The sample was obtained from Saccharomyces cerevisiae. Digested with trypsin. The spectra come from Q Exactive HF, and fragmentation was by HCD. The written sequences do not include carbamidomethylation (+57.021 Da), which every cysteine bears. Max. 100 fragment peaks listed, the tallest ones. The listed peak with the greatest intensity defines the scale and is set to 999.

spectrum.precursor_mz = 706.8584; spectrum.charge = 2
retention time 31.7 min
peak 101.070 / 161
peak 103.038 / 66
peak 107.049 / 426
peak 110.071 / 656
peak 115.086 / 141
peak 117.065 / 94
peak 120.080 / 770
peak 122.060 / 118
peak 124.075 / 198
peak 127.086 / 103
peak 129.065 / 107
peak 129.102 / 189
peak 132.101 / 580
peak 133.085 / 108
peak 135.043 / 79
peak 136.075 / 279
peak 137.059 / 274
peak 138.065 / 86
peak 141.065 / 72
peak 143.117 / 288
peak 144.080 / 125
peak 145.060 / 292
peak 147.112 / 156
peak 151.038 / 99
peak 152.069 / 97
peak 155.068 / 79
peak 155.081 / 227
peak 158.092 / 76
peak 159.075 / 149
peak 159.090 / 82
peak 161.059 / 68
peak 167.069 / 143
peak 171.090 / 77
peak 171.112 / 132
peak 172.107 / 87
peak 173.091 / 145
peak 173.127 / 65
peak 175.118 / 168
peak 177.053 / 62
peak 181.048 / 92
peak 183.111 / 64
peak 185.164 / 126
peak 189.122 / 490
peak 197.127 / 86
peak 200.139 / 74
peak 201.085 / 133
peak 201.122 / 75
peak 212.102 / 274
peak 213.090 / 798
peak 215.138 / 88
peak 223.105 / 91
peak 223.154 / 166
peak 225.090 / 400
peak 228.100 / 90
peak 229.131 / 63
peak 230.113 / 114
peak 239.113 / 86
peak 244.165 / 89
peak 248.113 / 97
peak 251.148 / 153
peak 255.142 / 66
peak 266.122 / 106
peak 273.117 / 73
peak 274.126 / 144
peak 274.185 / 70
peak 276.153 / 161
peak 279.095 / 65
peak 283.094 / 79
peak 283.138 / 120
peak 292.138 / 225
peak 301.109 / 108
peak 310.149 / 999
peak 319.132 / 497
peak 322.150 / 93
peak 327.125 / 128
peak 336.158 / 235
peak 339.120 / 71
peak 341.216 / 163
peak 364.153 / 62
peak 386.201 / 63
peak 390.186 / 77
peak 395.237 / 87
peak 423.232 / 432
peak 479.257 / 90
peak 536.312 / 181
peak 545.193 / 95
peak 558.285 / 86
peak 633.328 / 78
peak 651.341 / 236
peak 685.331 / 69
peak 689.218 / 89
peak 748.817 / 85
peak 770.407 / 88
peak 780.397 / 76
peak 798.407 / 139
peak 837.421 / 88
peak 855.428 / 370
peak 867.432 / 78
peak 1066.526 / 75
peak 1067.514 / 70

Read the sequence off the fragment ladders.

Charge 2+ and m/z 706.8584 put the neutral mass of the precursor at 1411.702 Da.

Here is the y series, read from the C-terminus and starting from water plus a proton (19.018):
y1 132.101: +113.083 = L/I
y2 189.122: +57.021 = G
y3 276.153: +87.031 = S
y ion 558.285: +282.132 = an unresolved gap
Gap between the last y ion and the whole peptide (MH+): 854.42 = an unresolved gap

Stepping through the b ions from the N-terminus, beginning from a proton (1.007):
b2 173.091: +172.084 = perhaps A + T (order unknown)
b3 310.149: +137.058 = H
b4 423.232: +113.083 = L/I
b5 536.312: +113.080 = L/I
b6 651.341: +115.029 = D
b7 798.407: +147.066 = F
b8 855.428: +57.021 = G
b ion 1066.526: +211.098 = perhaps N + P (order unknown)

From b 1066.526, y 276.153 and the neutral mass: 71.04 = A

So far the sequence reads (172.084 Da)HLLDFG(211.098 Da)ASGL, with masses in place of the unread parts. Each L may be isoleucine.

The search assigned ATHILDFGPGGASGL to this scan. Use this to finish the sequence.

172.084 = AT (calculated 172.085)
211.098 = PGG (calculated 211.096)
Calculated mass 1411.710 Da; observed 1411.702 Da.

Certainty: confident, 99%
Peak labels: 110.071 = Imm-H, 120.080 = Imm-F, 132.101 = y1, 155.081 = b2-H2O, 171.112 = y2-H2O, 173.091 = b2, 189.122 = y2, 212.102 = int. GPG, 273.117 = int. GGAS, 276.153 = y3, 283.138 = int. PGGA, 292.138 = b3-H2O, 310.149 = b3, 386.201 = y5-H2O, 395.237 = a4, 423.232 = b4, 479.257 = int. HILD, 536.312 = b5, 558.285 = y7, 633.328 = b6-H2O, 651.341 = b6, 780.397 = b7-H2O, 798.407 = b7, 837.421 = b8-H2O, 855.428 = b8, 1066.526 = b11